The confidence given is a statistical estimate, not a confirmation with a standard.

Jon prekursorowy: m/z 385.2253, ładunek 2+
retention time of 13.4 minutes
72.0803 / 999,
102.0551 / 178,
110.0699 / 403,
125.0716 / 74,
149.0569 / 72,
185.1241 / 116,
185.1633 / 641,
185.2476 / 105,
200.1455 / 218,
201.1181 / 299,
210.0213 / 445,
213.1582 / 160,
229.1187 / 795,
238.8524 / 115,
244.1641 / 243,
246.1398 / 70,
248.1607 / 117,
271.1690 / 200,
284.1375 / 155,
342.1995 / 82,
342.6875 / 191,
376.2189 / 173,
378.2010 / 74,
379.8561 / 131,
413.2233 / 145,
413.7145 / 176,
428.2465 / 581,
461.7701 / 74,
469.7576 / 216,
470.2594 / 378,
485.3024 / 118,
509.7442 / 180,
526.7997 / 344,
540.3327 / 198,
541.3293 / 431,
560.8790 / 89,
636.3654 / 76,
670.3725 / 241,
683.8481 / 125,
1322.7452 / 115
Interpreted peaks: {"244.16": "y2 +PK", "428.25": "y4 +PS", "541.33": "y5 +L", "271.17": "y5(2+)", "670.37": "y6 +E", "229.12": "b2 +VE", "342.20": "b3 +L", "376.22": "p-H2O(2+)", "72.08": "V immonium", "102.06": "E immonium"}
Possible sequences:
- VELPSPK (medium)
Measured neutral mass: 768.436 Da

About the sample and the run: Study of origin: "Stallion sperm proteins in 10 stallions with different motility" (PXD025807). Organism: Equus caballus. Digested with trypsin. Tandem mass spectra were obtained by CID.